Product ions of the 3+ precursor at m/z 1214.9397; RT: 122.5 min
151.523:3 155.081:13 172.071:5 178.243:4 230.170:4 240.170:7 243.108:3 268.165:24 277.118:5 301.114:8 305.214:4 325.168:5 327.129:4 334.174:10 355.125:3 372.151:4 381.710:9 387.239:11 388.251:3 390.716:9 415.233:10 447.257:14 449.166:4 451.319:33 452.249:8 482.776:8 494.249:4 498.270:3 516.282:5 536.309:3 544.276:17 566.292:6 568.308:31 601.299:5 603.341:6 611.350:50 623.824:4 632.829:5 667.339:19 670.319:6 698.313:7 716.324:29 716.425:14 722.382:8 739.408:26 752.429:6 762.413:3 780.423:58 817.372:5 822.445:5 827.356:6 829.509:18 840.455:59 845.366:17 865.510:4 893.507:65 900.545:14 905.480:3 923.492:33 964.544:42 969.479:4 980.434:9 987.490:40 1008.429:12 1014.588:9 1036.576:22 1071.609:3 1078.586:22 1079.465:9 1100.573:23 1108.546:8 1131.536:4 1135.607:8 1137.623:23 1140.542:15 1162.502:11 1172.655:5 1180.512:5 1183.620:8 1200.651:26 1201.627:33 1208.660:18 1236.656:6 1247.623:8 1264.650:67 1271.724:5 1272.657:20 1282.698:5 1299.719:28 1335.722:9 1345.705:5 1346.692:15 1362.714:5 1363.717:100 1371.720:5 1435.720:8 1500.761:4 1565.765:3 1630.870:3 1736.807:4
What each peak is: 155.081 (int. PG), 172.071 (int. NG), 243.108 (int. ANG), 268.165 (int. PGL), 277.118 (int. FE), 301.114 (int. NGE), 305.214 (tag ion), 372.151 (int. ANGE), 415.233 (int. PGLF), 449.166 (int. FEGD), 451.319 (y1), 452.249 (b1), 494.249 (y5^2+), 544.276 (int. PGLFE), 566.292 (b2), 601.299 (int. PGLFEG), 603.341 (b3-64), 611.350 (y2), 667.339 (b3), 716.425 (b4-64), 722.382 (y3-17), 739.408 (y3), 752.429 (a4), 762.413 (b4-18), 780.423 (b4), 822.445 (y4-18), 829.509 (b5-64), 840.455 (y4), 865.510 (a5), 893.507 (b5), 900.545 (b6-64), 923.492 (y5-64), 964.544 (b6), 969.479 (y5-18), 987.490 (y5), 1014.588 (b7-64), 1036.576 (y6-64), 1071.609 (b8-64), 1078.586 (b7), 1100.573 (y6), 1108.546 (y17-64^2+), 1131.536 (y17-18^2+), 1135.607 (b8), 1137.623 (y7-64), 1140.542 (y17^2+), 1183.620 (y7-18), 1200.651 (b9-64), 1201.627 (y7), 1208.660 (y8-64), 1236.656 (a9), 1247.623 (b9-17), 1264.650 (b9), 1272.657 (y8), 1299.719 (b10-64), 1335.722 (a10), 1345.705 (b10-18), 1346.692 (b10-17), 1363.717 (b10), 1371.720 (y9-64), 1435.720 (y9), 1500.761 (b12-17), 1630.870 (b13), 1736.807 (y12)
Best match: [TMTpro]-M[Oxidation]NTLLANGEVPGLFEGDEYATLM[Oxidation]TQC[Carbamidomethyl]K[TMTpro]
Posterior probability: 0.99
Next best: none in contention
Modified residues: a TMTpro tag on the N-terminus, oxidation on M1, oxidation on M23, carbamidomethylation on C26 and a TMTpro tag on K27

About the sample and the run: The sample was obtained from Homo sapiens. Sample conditions: strain: GSC456; material: glioblastoma stem cells; health: glioblastoma; fraction: 04. Protease: trypsin. Instrument: Orbitrap Fusion Lumos; fragmentation: HCD.